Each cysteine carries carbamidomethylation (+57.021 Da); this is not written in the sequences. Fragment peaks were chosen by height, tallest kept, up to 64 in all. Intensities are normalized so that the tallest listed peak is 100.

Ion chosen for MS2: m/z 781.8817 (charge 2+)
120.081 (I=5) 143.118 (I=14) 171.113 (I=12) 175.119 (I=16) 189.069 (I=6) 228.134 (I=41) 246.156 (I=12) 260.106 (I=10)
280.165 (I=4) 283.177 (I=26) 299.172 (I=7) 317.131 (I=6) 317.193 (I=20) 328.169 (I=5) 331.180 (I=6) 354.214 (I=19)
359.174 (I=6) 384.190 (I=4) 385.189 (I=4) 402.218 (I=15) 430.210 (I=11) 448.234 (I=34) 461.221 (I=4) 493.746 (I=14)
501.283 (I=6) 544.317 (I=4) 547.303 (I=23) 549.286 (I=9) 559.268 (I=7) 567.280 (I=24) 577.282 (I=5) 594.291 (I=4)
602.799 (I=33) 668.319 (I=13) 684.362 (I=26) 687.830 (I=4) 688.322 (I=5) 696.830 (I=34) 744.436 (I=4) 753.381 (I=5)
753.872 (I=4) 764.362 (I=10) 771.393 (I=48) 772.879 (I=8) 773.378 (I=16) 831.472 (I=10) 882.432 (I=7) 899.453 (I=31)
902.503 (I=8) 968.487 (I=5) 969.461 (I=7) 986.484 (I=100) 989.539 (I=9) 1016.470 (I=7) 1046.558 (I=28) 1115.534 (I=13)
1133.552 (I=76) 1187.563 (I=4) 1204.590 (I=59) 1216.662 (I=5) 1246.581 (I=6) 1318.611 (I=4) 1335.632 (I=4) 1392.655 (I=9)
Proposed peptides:
#1 GLGMAFSQSHVMAAR - 0.99
Mass error: -0.3 ppm
Share of listed intensity explained: 80%
Backbone bonds with an ion: 13 of 14
Species: Homo sapiens
Order not shown by the fragments: G1-L2
Ion assignments: y9 = 986.484 | y10 = 1133.552 | y11 = 1204.590 | y7 = 771.393 | b3 = 228.134 | y4 = 448.234 | y13^2+ = 696.830 | y11^2+ = 602.799 | y8 = 899.453 | y6 = 684.362 | y10^2+ = 567.280 | y5 = 547.303 | y3 = 317.193 | y1 = 175.119 | a5 = 402.218 | y9^2+ = 493.746 | a2 = 143.118 | b11 = 1115.534 | y12^2+ = 668.319 | y2 = 246.156 | b2 = 171.113 | b5 = 430.210 | int GMA = 260.106 | y13 = 1392.655 | a6 = 549.286 | precursor-H2O^2+ = 772.879 | y9-NH3 = 969.461 | y8-NH3 = 882.432 | b10 = 1016.470 | b6-H2O = 559.268 | int GM = 189.069 | b12 = 1246.581 | a4 = 331.180 | b4 = 359.174 | b6 = 577.282 | imm F = 120.081 | y13-NH3^2+ = 688.322 | y13-H2O^2+ = 687.830 | y11-NH3 = 1187.563 | y12 = 1335.632 | y12-NH3 = 1318.611 | y11-NH3^2+ = 594.291

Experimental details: Biological source: Homo sapiens. The fragments were produced by HCD.